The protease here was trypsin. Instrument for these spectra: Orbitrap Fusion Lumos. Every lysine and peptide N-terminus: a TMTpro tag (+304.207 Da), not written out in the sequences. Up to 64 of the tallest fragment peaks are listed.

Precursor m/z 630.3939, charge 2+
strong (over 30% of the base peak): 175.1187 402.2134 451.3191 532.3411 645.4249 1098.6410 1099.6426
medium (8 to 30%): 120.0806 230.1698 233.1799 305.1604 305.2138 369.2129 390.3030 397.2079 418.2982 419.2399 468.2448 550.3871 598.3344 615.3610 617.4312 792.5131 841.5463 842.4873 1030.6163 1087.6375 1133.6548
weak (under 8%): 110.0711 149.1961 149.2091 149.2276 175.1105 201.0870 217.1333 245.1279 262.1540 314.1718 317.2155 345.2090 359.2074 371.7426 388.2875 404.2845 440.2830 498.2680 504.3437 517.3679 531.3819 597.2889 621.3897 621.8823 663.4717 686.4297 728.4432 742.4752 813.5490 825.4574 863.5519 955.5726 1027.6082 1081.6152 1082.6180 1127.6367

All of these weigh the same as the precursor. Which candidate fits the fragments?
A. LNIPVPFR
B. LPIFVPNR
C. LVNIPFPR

Answer: A, LNIPVPFR.

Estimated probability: 99%
Ions assigned:
y1 175.1187
y3 419.2399
y5 615.3610
y6 728.4432
y7 842.4873
b1 418.2982
b2 532.3411
b3 645.4249
b4 742.4752
b5 841.5463
y2-NH3 305.1604
y3-NH3 402.2134
y5-NH3 598.3344
y7-NH3 825.4574
a1 390.3030
a2 504.3437
a3 617.4312
a5 813.5490
p-H2O++ 621.3897
p-NH3++ 621.8823
int(PF-CO) 217.1333
int(PF) 245.1279
immonium F 120.0806
intact tag 305.2138